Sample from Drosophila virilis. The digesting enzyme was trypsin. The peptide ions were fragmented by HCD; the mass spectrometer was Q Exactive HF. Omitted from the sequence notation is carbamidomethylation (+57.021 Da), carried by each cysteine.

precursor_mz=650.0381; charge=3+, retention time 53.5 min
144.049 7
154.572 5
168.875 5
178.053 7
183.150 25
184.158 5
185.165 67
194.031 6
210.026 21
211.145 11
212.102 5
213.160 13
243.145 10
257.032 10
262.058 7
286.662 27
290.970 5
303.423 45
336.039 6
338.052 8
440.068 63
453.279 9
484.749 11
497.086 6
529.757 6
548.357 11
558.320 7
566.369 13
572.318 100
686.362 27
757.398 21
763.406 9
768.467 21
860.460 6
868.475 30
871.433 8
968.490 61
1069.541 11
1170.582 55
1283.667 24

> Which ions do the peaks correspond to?
y5 572.318
y5(2+) 286.662
y6 686.362
y7 757.398
y8 871.433
y9 968.490
y9(2+) 484.749
y10 1069.541
y11 1170.582
y12 1283.667
y14(2+) 763.406
y16(2+) 868.475
b2 213.160
a2 185.165
internal-PI-CO 183.150
internal-PI 211.145
internal-PN 212.102
internal-NK 243.145
internal-PINK 453.279
internal-PINKL 566.369

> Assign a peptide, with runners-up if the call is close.
IVPINKLTTPNANPSNVR (very high)

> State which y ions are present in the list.
y5, y6, y7, y8, y9, y10, y11, y12, y14 and y16.

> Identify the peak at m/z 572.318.
The peak at m/z 572.318 is assigned to y5, which represents the last 5 residues (PSNVR), charge 1+.